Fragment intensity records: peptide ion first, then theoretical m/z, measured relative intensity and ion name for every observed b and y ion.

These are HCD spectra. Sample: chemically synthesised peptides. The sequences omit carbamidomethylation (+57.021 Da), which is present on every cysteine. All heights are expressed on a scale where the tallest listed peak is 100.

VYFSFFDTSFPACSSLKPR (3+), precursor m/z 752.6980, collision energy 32
175.1190 3% <y1>
263.1390 43% <b2>
272.1717 22% <y2>
400.2667 7% <y3>
410.2074 3% <b3>
424.2263 1% <y7++>
508.2713 34% <y9++>
513.3508 3% <y4>
581.8055 11% <y10++>
600.3828 5% <y5>
625.3215 4% <y11++>
675.8453 9% <y12++>
687.4148 9% <y6>
733.3588 9% <y13++>
806.8931 14% <y14++>
847.4454 10% <y7>
880.4272 7% <y15++>
918.4825 10% <y8>
923.9432 13% <y16++>
997.4775 12% <y17++>
1015.5353 100% <y9>
1079.0092 1% <y18++>
1162.6038 18% <y10>
1249.6357 13% <y11>
1350.6835 8% <y12>
1465.7104 9% <y13>
1612.7788 3% <y14>

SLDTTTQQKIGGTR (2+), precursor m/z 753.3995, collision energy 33
175.1190 15% <y1>
201.1234 43% <b2>
276.1666 4% <y2>
316.1503 42% <b3>
333.1881 13% <y3>
390.2096 100% <y4>
417.1980 23% <b4>
444.2565 3% <y8++>
494.7803 20% <y9++>
503.2936 65% <y5>
518.2457 6% <b5>
545.3042 25% <y10++>
587.3091 7% <b11++>
595.8280 69% <y11++>
619.2933 1% <b6>
631.3886 51% <y6>
653.3415 76% <y12++>
709.8835 12% <y13++>
747.3519 4% <b7>
759.4471 60% <y7>
875.4105 6% <b8>
887.5057 58% <y8>
988.5534 80% <y9>
1003.5055 2% <b9>
1089.6011 48% <y10>
1116.5895 12% <b10>
1173.6110 5% <b11>
1190.6488 23% <y11>
1305.6757 36% <y12>

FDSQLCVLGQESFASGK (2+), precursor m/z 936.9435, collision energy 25
147.1128 3% <y1>
204.1343 10% <y2>
263.1026 13% <b2>
291.1663 12% <y3>
350.1347 3% <b3>
362.2034 13% <y4>
478.1932 15% <b4>
509.2718 8% <y5>
591.2773 15% <b5>
596.3038 18% <y6>
725.3464 12% <y7>
751.3079 8% <b6>
805.8958 7% <y15++>
850.3763 16% <b7>
853.4050 13% <y8>
910.4265 100% <y9>
963.4604 11% <b8>
1020.4819 3% <b9>
1023.5106 84% <y10>
1122.5790 32% <y11>
1148.5405 4% <b10>
1282.6096 61% <y12>
1395.6937 30% <y13>
1511.6835 4% <b13>
1582.7206 4% <b14>
1610.7843 4% <y15>

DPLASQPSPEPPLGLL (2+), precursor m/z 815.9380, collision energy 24
132.1019 12% <y1>
245.1860 21% <y2>
302.2074 8% <y3>
326.1711 10% <b3>
397.2082 17% <b4>
484.2402 9% <b5>
512.3442 4% <y5>
609.3970 100% <y6>
612.2988 40% <b6>
709.3515 4% <b7>
796.3835 16% <b8>
835.4924 10% <y8>
1019.5771 17% <y10>
1022.4789 61% <b10>
1147.6357 4% <y11>
1329.6685 6% <b13>
1386.6899 9% <b14>

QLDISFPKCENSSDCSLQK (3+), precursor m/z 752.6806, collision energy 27
147.1128 20% <y1>
242.1499 10% <b2>
275.1714 10% <y2>
357.1768 10% <b3>
635.3181 15% <y5>
750.3451 15% <y6>
776.8401 100% <y13++>
837.3771 15% <y7>
850.3743 35% <y14++>
893.8904 55% <y15++>
924.4091 15% <y8>
950.4324 25% <y16++>
1007.9459 60% <y17++>
1038.4520 15% <y9>
1167.4946 5% <y10>
1327.5253 10% <y11>
1552.6730 5% <y13>

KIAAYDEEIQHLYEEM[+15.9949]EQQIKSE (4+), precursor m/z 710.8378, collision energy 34
148.0604 47% <y1>
235.0925 53% <y2>
242.1863 42% <b2>
313.2234 11% <b3>
363.1874 100% <y3>
384.2605 11% <b4>
476.2715 34% <y4>
547.3239 8% <b5>
604.3301 26% <y5>
649.8224 32% <b11++>
662.3508 13% <b6>
706.3644 32% <b12++>
732.3887 11% <y6>
787.8961 21% <b13++>
791.3934 8% <b7>
852.4174 29% <b14++>
861.4312 5% <y7>
916.9387 26% <b15++>
920.4360 11% <b8>
990.4564 11% <b16++>
1033.5200 5% <b9>
1054.9777 3% <b17++>
1161.5786 8% <b10>

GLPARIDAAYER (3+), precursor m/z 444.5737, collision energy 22
171.1128 7% <b2>
467.2249 2% <y3>
532.7778 4% <y9++>
581.3042 100% <y10++>
609.2991 2% <y5>

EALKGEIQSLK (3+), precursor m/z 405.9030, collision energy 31
147.1128 90% <y1>
260.1969 22% <y2>
294.6894 5% <y5++>
347.2289 100% <y3>
442.2660 3% <b4>
451.7689 30% <y8++>
475.2875 62% <y4>
508.3109 15% <y9++>
588.3715 32% <y5>
628.3301 5% <b6>
774.4356 42% <y7>

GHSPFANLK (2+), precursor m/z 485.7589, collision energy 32
147.1128 11% <y1>
195.0876 100% <b2>
260.1969 6% <y2>
282.1197 38% <b3>
345.2027 1% <y6++>
374.2398 10% <y3>
445.2769 12% <y4>
457.2481 4% <y8++>
592.3453 5% <y5>
597.2780 2% <b6>
689.3981 55% <y6>
711.3209 5% <b7>
776.4301 43% <y7>
824.4050 1% <b8>

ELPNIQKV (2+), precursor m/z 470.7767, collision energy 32
118.0863 11% <y1>
243.1339 16% <b2>
246.1812 30% <y2>
349.7134 100% <y6++>
374.2398 17% <y3>
406.2554 1% <y7++>
487.3239 19% <y4>
567.3137 2% <b5>
601.3668 32% <y5>
698.4196 90% <y6>

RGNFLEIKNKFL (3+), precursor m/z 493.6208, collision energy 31
132.1019 15% <y1>
261.1577 1% <y4++>
279.1703 16% <y2>
294.6663 7% <b5++>
325.2052 8% <y5++>
328.1728 23% <b3>
359.1876 3% <b6++>
381.7473 22% <y6++>
407.2653 4% <y3>
446.2686 4% <y7++>
475.2412 100% <b4>
521.3082 13% <y4>
536.7985 8% <b9++>
588.3253 29% <b5>
600.8460 36% <b10++>
649.4032 25% <y5>
661.8770 2% <y11++>
674.3802 17% <b11++>
717.3679 62% <b6>
762.4872 12% <y6>
830.4519 16% <b7>
891.5298 11% <y7>
958.5469 8% <b8>
1072.5898 2% <b9>

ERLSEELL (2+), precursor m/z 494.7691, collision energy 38
132.1019 39% <y1>
245.1860 7% <y2>
286.1510 4% <b2>
399.2350 1% <b3>
486.2671 5% <b4>
615.3097 34% <b5>
744.3522 100% <b6>
857.4363 10% <b7>

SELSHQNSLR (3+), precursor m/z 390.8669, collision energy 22
175.1190 1% <y1>
217.0819 25% <b2>
375.2350 2% <y3>
377.7014 22% <y6++>
421.2174 29% <y7++>
477.7594 100% <y8++>
489.2780 4% <y4>
542.2807 11% <y9++>
617.3365 7% <y5>
754.3954 1% <y6>